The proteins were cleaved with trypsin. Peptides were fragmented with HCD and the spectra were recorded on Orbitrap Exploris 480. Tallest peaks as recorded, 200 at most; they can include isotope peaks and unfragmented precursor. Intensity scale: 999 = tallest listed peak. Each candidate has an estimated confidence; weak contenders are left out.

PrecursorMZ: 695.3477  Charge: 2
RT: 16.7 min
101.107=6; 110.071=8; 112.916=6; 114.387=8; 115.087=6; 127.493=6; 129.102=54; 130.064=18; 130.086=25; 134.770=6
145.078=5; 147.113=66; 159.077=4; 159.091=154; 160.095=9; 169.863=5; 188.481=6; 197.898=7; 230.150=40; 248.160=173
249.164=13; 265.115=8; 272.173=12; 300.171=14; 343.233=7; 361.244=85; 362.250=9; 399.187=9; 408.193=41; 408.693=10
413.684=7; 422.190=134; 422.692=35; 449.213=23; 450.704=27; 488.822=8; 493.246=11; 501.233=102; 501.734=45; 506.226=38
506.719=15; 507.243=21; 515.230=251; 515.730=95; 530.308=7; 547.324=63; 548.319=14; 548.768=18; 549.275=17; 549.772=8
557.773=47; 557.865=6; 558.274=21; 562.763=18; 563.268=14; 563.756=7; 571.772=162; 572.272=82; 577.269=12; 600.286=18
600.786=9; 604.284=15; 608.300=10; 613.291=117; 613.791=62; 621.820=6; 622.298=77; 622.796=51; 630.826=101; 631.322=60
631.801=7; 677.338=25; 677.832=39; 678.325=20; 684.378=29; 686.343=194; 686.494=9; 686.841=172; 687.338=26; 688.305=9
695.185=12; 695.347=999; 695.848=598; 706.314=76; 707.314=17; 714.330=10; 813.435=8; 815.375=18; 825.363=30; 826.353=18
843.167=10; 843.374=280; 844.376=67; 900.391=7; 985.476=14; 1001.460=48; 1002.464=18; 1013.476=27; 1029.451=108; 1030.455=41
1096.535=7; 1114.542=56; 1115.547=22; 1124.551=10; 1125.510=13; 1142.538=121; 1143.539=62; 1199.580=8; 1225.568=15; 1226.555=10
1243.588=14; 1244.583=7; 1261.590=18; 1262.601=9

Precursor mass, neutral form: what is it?
Computed: 1388.681 Da. Method: (m/z − 1.00728) × 2.

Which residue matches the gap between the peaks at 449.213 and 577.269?
Subtraction gives 128.056, which matches the residue mass of glutamine (Q) (128.059).

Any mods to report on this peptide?
Negative.

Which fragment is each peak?
ion	m/z
y1 +K	147.11
y2 +T	248.16
y3 +L	361.24
y4 +W	547.32
y5 +H	684.38
y9^2	630.83
b3 +EYR	449.21
b4 +Q	577.27
b5 +E	706.31
b6 +H	843.37
b6^2	422.19
b7 +W	1029.45
b7^2	515.23
b8 +L	1142.54
b8^2	571.77
b9 +T	1243.59
b9^2	622.30
y1-H2O	129.10
y1-NH3	130.09
y2-H2O	230.15
y3-H2O	343.23
y9-H2O^2	621.82
b5-H2O	688.31
b6-H2O	825.36
b6-NH3	826.35
b7-H2O^2	506.23
b7-NH3^2	506.72
b8-NH3	1125.51
b8-H2O^2	562.76
b9-H2O	1225.57
b9-NH3	1226.56
b9-H2O^2	613.29
a2	265.12
a4	549.28
a6	815.38
a7	1001.46
a8	1114.54
prec-H2O^2	686.34
prec^2	695.35
int(WL)	300.17
immonium K	101.11
immonium H	110.07
immonium W	159.09
immonium W+i	160.10
y2+i	249.16
y3+i	362.25
b6^2+i	422.69
b7^2+i	515.73
b8-H2O^2+i	563.27
b8^2+i	572.27
b9-H2O^2+i	613.79
b9^2+i	622.80
y9^2+i	631.32
prec-H2O^2+i	686.84
prec-H2O^2+2i	687.34
prec^2+i	695.85
b5+i	707.31
b6+i	844.38
a7+i	1002.46
b7+i	1030.46
a8+i	1115.55
b8+i	1143.54
b9+i	1244.58

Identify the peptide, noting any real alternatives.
{"EYRQEHWLTK": 0.99}

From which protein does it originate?
Trimethylamine methyltransferase (CPZ25_013865, A0A4P9C9U6), residues 419 to 428.